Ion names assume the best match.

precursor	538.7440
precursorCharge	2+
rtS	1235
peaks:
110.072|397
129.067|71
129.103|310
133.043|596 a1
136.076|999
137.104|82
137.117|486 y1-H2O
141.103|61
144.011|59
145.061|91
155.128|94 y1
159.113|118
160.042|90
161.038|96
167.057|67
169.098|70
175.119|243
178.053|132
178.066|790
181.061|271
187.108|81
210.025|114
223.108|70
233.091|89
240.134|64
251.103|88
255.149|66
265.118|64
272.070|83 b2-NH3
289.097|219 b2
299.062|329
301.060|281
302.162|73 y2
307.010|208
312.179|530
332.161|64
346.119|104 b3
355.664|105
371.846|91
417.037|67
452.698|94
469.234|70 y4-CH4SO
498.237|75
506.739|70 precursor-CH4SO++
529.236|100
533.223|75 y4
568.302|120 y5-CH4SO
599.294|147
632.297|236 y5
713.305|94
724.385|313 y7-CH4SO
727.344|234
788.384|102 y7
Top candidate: C[Carbamidomethyl]QGVVC[Carbamidomethyl]AM[Oxidation]K[Label:13C(6)15N(2)]
Assignment confidence: 85%
Runners-up: n/a
Chemical formula: C35[13C]6H73N11[15N]2O14S3
Calculated monoisotopic mass: 1075.4704 Da
Error: +2.8 ppm
Intensity explained: 27%
Bond coverage: 6 of 8
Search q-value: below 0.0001
Protein: Cold shock domain-containing protein E1 (CSDE1, O75534)
Order taken from the database: C1-Q2, C6-A7

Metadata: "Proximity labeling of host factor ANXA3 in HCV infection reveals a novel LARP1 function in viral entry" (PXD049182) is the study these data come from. Experimental condition: organism: Homo sapiens; hepatitis C virus; strain: Huh7.5; material: cell lysate streptavidin pull-down; extract: biotinylated proteins, streptavidin enrichment, in-gel trypsin digest. The sample was digested using trypsin. The measurements used Q Exactive as the mass spectrometer and HCD for fragmentation.